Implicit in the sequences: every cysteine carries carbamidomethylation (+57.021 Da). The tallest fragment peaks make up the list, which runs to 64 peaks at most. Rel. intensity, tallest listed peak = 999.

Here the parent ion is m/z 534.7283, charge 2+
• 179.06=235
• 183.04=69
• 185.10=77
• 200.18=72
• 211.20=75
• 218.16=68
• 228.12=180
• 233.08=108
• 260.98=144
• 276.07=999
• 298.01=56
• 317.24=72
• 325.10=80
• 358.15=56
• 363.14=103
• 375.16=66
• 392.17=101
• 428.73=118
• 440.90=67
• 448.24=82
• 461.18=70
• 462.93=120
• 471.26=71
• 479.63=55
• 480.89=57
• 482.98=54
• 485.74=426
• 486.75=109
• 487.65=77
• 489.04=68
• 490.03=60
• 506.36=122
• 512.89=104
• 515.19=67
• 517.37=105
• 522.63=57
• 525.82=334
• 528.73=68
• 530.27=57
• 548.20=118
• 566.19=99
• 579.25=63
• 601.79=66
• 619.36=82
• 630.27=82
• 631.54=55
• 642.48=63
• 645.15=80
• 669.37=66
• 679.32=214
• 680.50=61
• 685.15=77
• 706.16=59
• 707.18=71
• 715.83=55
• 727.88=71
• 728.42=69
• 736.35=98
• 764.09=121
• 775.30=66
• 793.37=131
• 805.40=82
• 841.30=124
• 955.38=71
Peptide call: INPYMSSPC (high, 99%)
Chemical formula: C45H69N11O15S2
Precursor error: +0.4 ppm
Matched intensity: 37%
Bonds covered: 7 of 8
Observed mass: 1067.442 Da
Cleavage: one end was not made by the enzyme
Peak identities: 179.06 (y1), 276.07 (y2), 363.14 (y3), 841.30 (y7), 955.38 (y8), 228.12 (b2), 325.10 (b3), 619.36 (b5), 793.37 (b7), 211.20 (b2-NH3), 471.26 (b4-NH3), 775.30 (b7-H2O), 200.18 (a2), 525.82 (precursor-H2O²⁺)

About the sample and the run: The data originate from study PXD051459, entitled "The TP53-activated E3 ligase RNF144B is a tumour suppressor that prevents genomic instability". Species sampled: Mus musculus. Sample details: material: oncogene-expressing (E1A, HRas G12V) mouse embryonic fibroblasts; genotype: Rnf144b knockdown (shRNA); medium: DMEM with 10% FBS. The protein sample was treated with trypsin for digestion. For these measurements the instrument was Orbitrap Eclipse and fragmentation was done by HCD. Expect fragment mass errors of up to 0.5 m/z.